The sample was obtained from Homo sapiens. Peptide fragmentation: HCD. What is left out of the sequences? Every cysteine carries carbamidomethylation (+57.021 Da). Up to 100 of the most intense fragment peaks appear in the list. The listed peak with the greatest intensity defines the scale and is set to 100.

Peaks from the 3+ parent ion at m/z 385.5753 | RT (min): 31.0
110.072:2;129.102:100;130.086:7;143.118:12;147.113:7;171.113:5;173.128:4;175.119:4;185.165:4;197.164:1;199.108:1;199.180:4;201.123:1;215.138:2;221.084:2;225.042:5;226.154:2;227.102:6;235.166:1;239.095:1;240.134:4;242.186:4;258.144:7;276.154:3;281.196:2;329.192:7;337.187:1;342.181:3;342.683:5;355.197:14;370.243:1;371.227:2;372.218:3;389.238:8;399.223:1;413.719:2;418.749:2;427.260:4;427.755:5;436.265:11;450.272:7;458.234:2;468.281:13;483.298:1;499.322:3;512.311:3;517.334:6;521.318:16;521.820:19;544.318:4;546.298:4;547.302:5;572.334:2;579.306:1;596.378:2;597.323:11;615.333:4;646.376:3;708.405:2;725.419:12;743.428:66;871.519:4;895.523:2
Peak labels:
  147.11 y1
  276.15 y2
  389.24 y3
  517.33 y4
  646.38 y5
  743.43 y6
  372.22 y6++
  871.52 y7
  436.27 y7++
  521.32 y9++
  171.11 b2
  129.10 y1-H2O
  130.09 y1-NH3
  258.14 y2-H2O
  371.23 y3-H2O
  499.32 y4-H2O
  725.42 y6-H2O
  427.26 y7-H2O++
  427.76 y7-NH3++
  512.31 y9-H2O++
  143.12 a2
  199.11 int(PE-CO)
  226.15 int(KP)
  227.10 int(PE)
  242.19 int(LK)
  337.19 int(KPE-H2O)
  355.20 int(KPE)
  468.28 int(LKPE)
  597.32 int(PEKLE)
  521.82 y9++ iso1
Suggested sequence: LGLKPEKLEK (near certain, 99%)
Mods: none | Error: -2.6 ppm | Explained intensity: 79% | Bond coverage: 9 of 9 | Protein: Lysophosphatidylcholine acyltransferase 1 (LPCAT1, Q8NF37)